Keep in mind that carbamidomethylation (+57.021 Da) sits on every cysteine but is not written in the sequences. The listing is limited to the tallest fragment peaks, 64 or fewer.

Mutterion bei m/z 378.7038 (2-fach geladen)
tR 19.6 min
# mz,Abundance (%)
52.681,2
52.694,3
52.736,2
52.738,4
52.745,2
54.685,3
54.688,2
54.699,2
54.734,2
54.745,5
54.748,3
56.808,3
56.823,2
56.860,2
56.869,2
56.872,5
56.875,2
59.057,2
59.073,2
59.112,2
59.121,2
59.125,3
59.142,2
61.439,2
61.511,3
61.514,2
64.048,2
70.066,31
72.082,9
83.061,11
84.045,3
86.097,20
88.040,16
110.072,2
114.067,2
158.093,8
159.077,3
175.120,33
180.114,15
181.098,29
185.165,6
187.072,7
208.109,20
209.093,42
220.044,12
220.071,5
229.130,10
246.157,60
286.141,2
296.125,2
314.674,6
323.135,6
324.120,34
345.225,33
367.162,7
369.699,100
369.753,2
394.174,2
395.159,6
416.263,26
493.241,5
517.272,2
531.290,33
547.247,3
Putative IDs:
  QPDAVAR (secure, 99%)
Modifications: none; Chemical formula: C31H53N11O11; Share of listed intensity explained: 72%; Backbone bonds with an ion: 6 of 6; Source protein: NADH dehydrogenase [ubiquinone] iron-sulfur protein 3, mitochondrial (ND-30, Q9VZU4); Protein positions: 51-57; Precursor neutral mass: 755.393 Da; Residues the ladder does not order: none
Fragment ions:
mz,ion
175.120,y(1) +R
246.157,y(2) +A
345.225,y(3) +V
416.263,y(4) +A
531.290,y(5) +D
314.674,y(6)^2 +P
158.093,y(1)-NH3
229.130,y(2)-NH3
208.109,b(2)-H2O
209.093,b(2)-NH3
323.135,b(3)-H2O
324.120,b(3)-NH3
394.174,b(4)-H2O
395.159,b(4)-NH3
493.241,b(5)-H2O
369.699,precursor-H2O^2
159.077,internal-DA-CO
187.072,internal-DA
286.141,internal-DAV
70.066,Imm-P
72.082,Imm-V
84.045,Imm-Q-NH3
88.040,Imm-D

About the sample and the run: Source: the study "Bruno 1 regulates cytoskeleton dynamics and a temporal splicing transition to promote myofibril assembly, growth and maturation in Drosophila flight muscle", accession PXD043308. Sample species: Drosophila melanogaster. Digestion was done with trypsin. For these measurements the instrument was Q Exactive HF and fragmentation was done by HCD.